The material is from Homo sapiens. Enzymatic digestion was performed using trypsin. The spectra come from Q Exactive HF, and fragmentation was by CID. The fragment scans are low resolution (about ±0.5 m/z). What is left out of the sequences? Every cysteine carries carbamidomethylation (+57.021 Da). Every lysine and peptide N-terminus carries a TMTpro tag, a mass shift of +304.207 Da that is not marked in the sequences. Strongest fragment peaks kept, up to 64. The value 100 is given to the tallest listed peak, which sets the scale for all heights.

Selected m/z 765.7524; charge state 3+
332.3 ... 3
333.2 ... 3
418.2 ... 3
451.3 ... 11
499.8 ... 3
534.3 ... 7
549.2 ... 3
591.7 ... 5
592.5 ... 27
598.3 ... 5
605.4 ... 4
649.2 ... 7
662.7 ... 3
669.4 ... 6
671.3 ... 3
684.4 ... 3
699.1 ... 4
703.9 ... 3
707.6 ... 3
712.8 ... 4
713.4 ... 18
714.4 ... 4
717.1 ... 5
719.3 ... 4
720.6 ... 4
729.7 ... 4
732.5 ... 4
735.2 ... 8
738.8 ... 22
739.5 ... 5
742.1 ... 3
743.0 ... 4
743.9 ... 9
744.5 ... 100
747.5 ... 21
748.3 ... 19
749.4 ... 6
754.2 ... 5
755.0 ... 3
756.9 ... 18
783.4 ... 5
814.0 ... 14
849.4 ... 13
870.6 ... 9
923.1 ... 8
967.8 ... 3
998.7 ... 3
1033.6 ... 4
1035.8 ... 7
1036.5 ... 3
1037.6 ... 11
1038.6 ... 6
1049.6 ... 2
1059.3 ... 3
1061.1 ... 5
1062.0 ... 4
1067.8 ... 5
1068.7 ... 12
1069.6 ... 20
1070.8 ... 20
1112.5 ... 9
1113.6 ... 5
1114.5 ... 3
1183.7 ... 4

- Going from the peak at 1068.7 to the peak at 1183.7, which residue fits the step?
  Gap: 115.0 | Match: aspartate (D) | Residue mass: 115.0

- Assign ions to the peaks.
  451.3 (y1), 499.8 (y6++), 592.5 (b5++), 598.3 (y2), 669.4 (y3), 713.4 (b7++), 756.9 (b8++), 783.4 (y4), 814.0 (b9++), 849.4 (b10++), 870.6 (y5), 923.1 (b11++), 1068.7 (b4), 1112.5 (y7), 1113.6 (y7 13C), 1183.7 (b5)

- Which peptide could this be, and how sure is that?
  KTETDNQSNAM[Oxidation]K
Certainty: 99%

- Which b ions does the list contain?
  b4, b5, b7, b8, b9, b10 and b11.